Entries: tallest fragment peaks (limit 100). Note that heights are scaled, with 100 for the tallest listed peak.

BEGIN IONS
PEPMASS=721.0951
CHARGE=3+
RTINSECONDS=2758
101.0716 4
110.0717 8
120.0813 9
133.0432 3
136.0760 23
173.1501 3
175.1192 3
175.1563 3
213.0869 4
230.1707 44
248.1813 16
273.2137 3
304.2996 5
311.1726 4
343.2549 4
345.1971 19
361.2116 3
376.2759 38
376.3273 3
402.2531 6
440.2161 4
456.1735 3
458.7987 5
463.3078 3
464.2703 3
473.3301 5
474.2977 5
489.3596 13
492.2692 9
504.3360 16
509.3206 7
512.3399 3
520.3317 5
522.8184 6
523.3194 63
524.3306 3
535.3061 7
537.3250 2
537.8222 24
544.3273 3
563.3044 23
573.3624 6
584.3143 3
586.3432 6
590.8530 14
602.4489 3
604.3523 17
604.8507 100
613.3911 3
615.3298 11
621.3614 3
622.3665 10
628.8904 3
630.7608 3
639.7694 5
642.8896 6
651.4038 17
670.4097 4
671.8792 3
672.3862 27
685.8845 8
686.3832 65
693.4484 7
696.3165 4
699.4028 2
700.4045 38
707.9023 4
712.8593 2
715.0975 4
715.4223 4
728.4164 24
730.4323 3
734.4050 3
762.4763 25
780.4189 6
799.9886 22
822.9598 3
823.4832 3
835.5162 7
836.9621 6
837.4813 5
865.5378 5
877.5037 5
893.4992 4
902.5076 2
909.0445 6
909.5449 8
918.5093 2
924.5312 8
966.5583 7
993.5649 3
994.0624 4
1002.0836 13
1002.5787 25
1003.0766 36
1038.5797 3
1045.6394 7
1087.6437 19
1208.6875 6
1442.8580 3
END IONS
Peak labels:
376.2759	y1
489.3596	y2
602.4489	y3
762.4763	y4
877.5037	y5
1087.6437	y7
544.3273	y7^2
799.9886	y10^2
835.5162	y11^2
909.0445	y12^2
345.1971	b1
492.2692	b2
563.3044	b3
537.8222	b6^2
586.3432	b7^2
642.8896	b8^2
700.4045	b9^2
780.4189	b10^2
836.9621	b11^2
893.4992	b12^2
464.2703	a2
535.3061	a3
715.0975	prec-18^3
715.4223	prec-17^3
512.3399	int(PGK(tmt))
120.0813	immonium F
133.0432	immonium C(cam)
230.1707	tag ion
909.5449	y12^2 iso1
Leading candidate: (tmt)-DFAPGK(tmt)PLN(deam)C(cam)IIK(tmt), 99%
Modified residues: a TMT 6/10/11-plex tag on the N-terminus, a TMT 6/10/11-plex tag on K6, deamidation on N9, carbamidomethylation on C10 and a TMT 6/10/11-plex tag on K13
Formula: C91[13C]12H168N19[15N]3O25S
Monoisotopic mass: 2160.2585 Da
Bonds covered: 10 of 12
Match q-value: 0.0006
From protein: Aconitate hydratase, mitochondrial (Aco2, Q9ER34)
Position in protein: 731-743
Precursor neutral mass: 2160.263 Da

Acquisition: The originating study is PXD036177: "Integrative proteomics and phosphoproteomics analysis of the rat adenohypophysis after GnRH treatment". Sample source (organism): Rattus norvegicus. Recorded for this sample: material: adenohypophysis; multiplexed conditions: negative control and GnRH (gonadorelin) treated. Protease: trypsin. How were the spectra acquired? On Q Exactive HF, using HCD.